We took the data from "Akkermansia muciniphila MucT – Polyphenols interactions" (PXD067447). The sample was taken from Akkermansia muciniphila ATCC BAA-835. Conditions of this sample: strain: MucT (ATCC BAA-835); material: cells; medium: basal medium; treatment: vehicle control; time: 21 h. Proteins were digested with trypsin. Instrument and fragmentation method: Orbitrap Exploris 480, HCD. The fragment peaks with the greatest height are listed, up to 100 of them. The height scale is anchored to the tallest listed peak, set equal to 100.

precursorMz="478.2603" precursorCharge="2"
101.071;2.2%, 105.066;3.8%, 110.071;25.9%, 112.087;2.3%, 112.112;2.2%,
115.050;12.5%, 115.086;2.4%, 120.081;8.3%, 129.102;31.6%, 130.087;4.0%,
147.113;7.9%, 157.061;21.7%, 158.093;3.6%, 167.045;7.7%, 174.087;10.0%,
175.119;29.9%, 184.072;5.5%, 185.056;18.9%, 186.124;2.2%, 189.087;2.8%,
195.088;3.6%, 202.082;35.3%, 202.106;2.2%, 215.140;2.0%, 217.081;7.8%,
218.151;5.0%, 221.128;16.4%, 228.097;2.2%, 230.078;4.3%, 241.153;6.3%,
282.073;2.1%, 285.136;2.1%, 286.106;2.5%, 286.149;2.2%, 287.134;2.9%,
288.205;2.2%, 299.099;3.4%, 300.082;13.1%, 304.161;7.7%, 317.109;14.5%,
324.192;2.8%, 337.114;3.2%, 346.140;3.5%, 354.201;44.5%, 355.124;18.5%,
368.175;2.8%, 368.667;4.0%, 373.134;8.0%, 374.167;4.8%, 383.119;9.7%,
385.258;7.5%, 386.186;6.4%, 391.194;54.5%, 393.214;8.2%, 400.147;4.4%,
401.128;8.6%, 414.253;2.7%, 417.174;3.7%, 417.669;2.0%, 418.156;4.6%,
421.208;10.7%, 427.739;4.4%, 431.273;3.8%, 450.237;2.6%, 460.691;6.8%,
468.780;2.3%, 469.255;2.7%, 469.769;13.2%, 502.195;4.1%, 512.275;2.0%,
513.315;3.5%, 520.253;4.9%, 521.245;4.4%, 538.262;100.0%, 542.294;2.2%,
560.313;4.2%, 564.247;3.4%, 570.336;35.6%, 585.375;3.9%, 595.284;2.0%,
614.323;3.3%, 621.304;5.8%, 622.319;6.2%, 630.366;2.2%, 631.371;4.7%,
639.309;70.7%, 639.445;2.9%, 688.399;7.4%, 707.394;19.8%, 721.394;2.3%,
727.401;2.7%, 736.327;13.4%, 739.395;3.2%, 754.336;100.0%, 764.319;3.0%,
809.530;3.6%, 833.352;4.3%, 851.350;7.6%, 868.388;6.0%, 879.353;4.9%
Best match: TFHGQPLR 99%
Modifications: none; Calculated monoisotopic mass: 954.5035 Da; Matched intensity: 21%; Backbone bonds with an ion: 7 of 7; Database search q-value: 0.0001; Protein's organism: Akkermansia muciniphila; Precursor neutral mass: 954.506 Da; Order taken from the database: none
Fragment annotation: 101.071: imm Q, 110.071: imm H, 112.087: imm R-NH3, 120.081: imm F, 158.093: y1-NH3+, 175.119: y1+, 221.128: a2+, 288.205: y2+, 354.201: y6++, 368.175: b3-H2O+, 385.258: y3+, 386.186: b3+, 427.739: y7++, 469.255: precursor-H2O++, 513.315: y4+, 570.336: y5+, 707.394: y6+
Probable co-eluting peptide: SNDTFSER, 2+, precursor 478.21. Ions: 202.082: b2+, 304.161: y2+, 317.109: b3+, 391.194: y3+, 418.156: b4+, 538.262: y4+, 639.309: y5+, 754.336: y6+